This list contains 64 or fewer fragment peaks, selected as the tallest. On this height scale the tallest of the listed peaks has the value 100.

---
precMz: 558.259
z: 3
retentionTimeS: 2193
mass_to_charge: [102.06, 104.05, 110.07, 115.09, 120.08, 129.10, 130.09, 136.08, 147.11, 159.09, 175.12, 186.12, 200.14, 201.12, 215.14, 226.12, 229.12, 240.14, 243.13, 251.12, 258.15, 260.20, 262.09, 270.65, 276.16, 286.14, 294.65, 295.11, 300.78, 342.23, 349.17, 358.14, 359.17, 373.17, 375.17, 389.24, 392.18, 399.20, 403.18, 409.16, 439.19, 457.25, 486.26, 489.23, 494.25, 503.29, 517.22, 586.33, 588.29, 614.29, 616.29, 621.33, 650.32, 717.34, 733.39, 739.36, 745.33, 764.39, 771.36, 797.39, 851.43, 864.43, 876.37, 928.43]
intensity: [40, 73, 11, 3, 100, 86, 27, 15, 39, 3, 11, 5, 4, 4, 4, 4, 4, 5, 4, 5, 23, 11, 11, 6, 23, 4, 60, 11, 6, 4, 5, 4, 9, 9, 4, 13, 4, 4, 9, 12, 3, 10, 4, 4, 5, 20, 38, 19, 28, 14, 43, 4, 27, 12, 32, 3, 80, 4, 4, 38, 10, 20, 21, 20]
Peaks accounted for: imm(E) at 102.06 | imm(M) at 104.05 | imm(F) at 120.08 | y1-H2O at 129.10 | y1-NH3 at 130.09 | y1 at 147.11 | internal VE-CO at 201.12 | internal IE-CO at 215.14 | internal VE at 229.12 | internal IE at 243.13 | y2-H2O at 258.15 | internal M[+15.9949]N at 262.09 | y2 at 276.16 | internal FM[+15.9949] at 295.11 | b6++ at 373.17 | internal M[+15.9949]NI at 375.17 | y3 at 389.24 | y6++ at 399.20 | b3 at 403.18 | internal FM[+15.9949]N at 409.16 | y4-NH3 at 486.26 | a4 at 489.23 | y4 at 503.29 | b4 at 517.22 | y5-CH4SO at 586.33 | a5 at 588.29 | b5 at 616.29 | y5 at 650.32 | a6 at 717.34 | y6-CH4SO at 733.39 | y12-CH4SO++ at 739.36 | b6 at 745.33 | y12++ at 771.36 | y6 at 797.39 | y7-CH4SO at 864.43 | b7 at 876.37 | y7 at 928.43
Likeliest peptide: MDRNVEMFM[+15.9949]NIEK (high, 99%)
Chemical formula: C69H113N19O23S3
Calculated mass: 1671.7419 Da
Matched intensity: 80%
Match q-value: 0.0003
Source protein: SWI/SNF complex subunit SMARCC1 (SMARCC1, Q92922)
Residues: 145-157
Stretches of unproven order: D2-R3

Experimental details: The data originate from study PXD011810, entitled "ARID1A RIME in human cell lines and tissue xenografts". Origin (species): Homo sapiens. Sample conditions: treatment: BRG1 immunoprecipitation; extract: chromatin-bound proteins (RIME); method: Q Exactive HF, data-dependent MS2, label-free. Enzymatic digestion was performed using trypsin. The peptide ions were fragmented by HCD.